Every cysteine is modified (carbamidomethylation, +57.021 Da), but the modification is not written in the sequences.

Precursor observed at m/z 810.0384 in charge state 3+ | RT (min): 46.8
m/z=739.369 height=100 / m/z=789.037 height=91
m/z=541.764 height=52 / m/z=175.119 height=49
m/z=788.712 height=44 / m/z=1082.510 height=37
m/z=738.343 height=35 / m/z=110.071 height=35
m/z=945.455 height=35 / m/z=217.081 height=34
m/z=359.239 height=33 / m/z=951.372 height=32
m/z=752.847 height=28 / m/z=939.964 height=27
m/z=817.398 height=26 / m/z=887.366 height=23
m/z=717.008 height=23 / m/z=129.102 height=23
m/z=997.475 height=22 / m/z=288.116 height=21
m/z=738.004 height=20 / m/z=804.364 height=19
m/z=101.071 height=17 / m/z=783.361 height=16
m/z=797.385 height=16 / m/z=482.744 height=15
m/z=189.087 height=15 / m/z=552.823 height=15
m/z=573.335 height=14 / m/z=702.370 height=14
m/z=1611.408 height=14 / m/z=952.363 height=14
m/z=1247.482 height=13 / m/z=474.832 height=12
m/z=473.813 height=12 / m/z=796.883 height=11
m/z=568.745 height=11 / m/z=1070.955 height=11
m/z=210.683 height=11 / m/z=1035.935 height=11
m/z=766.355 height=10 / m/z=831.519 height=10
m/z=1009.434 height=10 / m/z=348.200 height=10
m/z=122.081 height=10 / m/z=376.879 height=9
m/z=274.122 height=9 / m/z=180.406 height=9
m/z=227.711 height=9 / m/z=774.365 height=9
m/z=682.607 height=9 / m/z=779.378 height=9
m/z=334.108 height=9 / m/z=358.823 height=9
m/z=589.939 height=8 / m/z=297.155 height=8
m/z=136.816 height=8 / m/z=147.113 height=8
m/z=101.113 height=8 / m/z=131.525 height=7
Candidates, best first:
1. SEAM(ox)DGTKDPAQVHQDEVDALR [99%]
PTMs: oxidation on M4
Elemental formula: C98H158N30O40S
Calculated monoisotopic mass: 2427.0972 Da
Precursor mass error: -1.6 ppm
Explained intensity: 53%
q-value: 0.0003
Protein's organism: Marchantia polymorpha
Neutral mass: 2427.093 Da
Ions assigned: y13^2 739.369, y9^2 541.764, y1 175.119, y9 1082.510, imm H 110.071, y8 945.455, b2 217.081, y3 359.239, b9 951.372, y17^2 939.964, y7 817.398, b9-CH4SO 887.366, y18^2 997.475, b3 288.116, p-NH3^3 804.364, imm Q 101.071, y14^2 M+1 797.385, a2 189.087, y5 573.335, y6 702.370, y14^2 796.883, b20^2 1070.955, internal PAQ 297.155

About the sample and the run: Material from Marchantia polymorpha was analysed. Recorded for this sample: run type: fraction series; material: thallus with rhizoids; pooled conditions: Tak-1, Tak-2, Mpfer-1, Mpmri-1; extract: strong cation exchange fractionation; fraction: SCX fraction 6. Proteolysis: trypsin. The peptide ions were fragmented by HCD; the mass spectrometer was Q Exactive Plus.